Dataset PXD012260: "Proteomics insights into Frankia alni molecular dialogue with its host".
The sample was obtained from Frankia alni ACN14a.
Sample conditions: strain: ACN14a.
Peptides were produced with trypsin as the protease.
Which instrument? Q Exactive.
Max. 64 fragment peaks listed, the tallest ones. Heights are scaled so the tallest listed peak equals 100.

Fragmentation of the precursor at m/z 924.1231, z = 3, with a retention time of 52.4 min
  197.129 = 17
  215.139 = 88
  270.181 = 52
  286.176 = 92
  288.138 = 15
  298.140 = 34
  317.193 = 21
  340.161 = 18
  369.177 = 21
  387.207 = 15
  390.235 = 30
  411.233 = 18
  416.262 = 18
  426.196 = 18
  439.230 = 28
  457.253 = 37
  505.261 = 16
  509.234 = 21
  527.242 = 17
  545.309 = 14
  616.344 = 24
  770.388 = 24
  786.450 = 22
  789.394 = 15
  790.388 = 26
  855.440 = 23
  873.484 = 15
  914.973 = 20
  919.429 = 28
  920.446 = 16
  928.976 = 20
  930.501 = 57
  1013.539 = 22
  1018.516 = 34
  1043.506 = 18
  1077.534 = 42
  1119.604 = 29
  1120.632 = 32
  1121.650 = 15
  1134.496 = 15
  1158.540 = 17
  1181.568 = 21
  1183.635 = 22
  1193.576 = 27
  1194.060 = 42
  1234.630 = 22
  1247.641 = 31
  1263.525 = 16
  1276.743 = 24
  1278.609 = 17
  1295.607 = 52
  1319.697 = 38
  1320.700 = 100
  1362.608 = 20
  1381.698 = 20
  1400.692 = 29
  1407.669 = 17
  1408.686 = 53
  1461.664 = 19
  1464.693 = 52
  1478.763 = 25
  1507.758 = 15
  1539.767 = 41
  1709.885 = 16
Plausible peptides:
1. TIAVANDNDFGLGTFDTSGQLKDSGVK	probable
PTMs: none
Formula: C119H188N32O44
Matched intensity: 26%
Backbone bonds with an ion: 11 of 26
Protein match: Phytase-like domain-containing protein (FRAAL1518, Q0RQK0)
Residues: 363-389
Measured neutral mass: 2769.347 Da
Residues whose order the peaks leave open: T1-I2, V4-D7, N8-D9, G11-L12, G13-T14, T17-K22, S24-K27
Fragment matches:
  197.129 = 17 = b2-H2O
  215.139 = 88 = b2
  270.181 = 52 = ?
  286.176 = 92 = b3
  288.138 = 15 = ?
  298.140 = 34 = ?
  317.193 = 21 = ?
  340.161 = 18 = ?
  369.177 = 21 = ?
  387.207 = 15 = ?
  390.235 = 30 = y4
  411.233 = 18 = ?
  416.262 = 18 = ?
  426.196 = 18 = ?
  439.230 = 28 = ?
  457.253 = 37 = ?
  505.261 = 16 = y5
  509.234 = 21 = ?
  527.242 = 17 = ?
  545.309 = 14 = ?
  616.344 = 24 = ?
  770.388 = 24 = y15^2
  786.450 = 22 = ?
  789.394 = 15 = ?
  790.388 = 26 = ?
  855.440 = 23 = y17^2
  873.484 = 15 = ?
  914.973 = 20 = ?
  919.429 = 28 = ?
  920.446 = 16 = ?
  928.976 = 20 = y18^2
  930.501 = 57 = ?
  1013.539 = 22 = ?
  1018.516 = 34 = ?
  1043.506 = 18 = y20^2
  1077.534 = 42 = ?
  1119.604 = 29 = y11
  1120.632 = 32 = ?
  1121.650 = 15 = ?
  1134.496 = 15 = ?
  1158.540 = 17 = ?
  1181.568 = 21 = ?
  1183.635 = 22 = ?
  1193.576 = 27 = ?
  1194.060 = 42 = ?
  1234.630 = 22 = y12
  1247.641 = 31 = ?
  1263.525 = 16 = ?
  1276.743 = 24 = ?
  1278.609 = 17 = y25^2
  1295.607 = 52 = ?
  1319.697 = 38 = ?
  1320.700 = 100 = ?
  1362.608 = 20 = ?
  1381.698 = 20 = y13
  1400.692 = 29 = ?
  1407.669 = 17 = ?
  1408.686 = 53 = ?
  1461.664 = 19 = ?
  1464.693 = 52 = ?
  1478.763 = 25 = ?
  1507.758 = 15 = ?
  1539.767 = 41 = y15
  1709.885 = 16 = y17